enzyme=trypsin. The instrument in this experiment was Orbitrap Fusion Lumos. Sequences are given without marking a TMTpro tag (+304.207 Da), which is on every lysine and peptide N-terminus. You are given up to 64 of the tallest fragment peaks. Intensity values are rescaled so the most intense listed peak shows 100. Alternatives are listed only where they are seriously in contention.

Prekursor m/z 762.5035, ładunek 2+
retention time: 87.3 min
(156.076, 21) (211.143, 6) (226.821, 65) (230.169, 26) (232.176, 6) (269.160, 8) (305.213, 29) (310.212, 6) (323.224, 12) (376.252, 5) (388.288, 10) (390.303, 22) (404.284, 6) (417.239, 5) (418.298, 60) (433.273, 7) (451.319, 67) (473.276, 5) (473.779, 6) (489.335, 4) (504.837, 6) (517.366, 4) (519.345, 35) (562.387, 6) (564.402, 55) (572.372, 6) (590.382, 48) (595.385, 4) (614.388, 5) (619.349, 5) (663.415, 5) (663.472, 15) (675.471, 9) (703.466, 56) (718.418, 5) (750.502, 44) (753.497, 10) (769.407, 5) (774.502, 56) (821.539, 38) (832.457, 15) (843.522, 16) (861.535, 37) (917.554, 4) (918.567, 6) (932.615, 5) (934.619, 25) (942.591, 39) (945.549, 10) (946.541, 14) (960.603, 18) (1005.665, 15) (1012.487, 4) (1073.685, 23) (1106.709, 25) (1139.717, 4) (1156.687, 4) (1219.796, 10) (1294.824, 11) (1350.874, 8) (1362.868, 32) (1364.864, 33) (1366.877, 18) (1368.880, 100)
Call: LTALASVLK (confidence 99%)
Modifications: only the fixed ones | Chemical formula: C58[13C]14H128N12[15N]4O18 | Monoisotopic mass: 1522.9944 Da | Precursor mass error: -1.3 ppm | Share of listed intensity explained: 60% | Bonds covered: 8 of 8 | Order not shown by the fragments: none
Fragment ions:
451.319	y1
564.402	y2
663.472	y3
750.502	y4
821.539	y5
934.619	y6
1005.665	y7
1106.709	y8
418.298	b1
519.345	b2
590.382	b3
703.466	b4
774.502	b5
861.535	b6
960.603	b7
1073.685	b8
572.372	b3-18
843.522	b6-18
942.591	b7-18
390.303	a1
562.387	a3
675.471	a4
753.497	prec-18^2
305.213	tag ion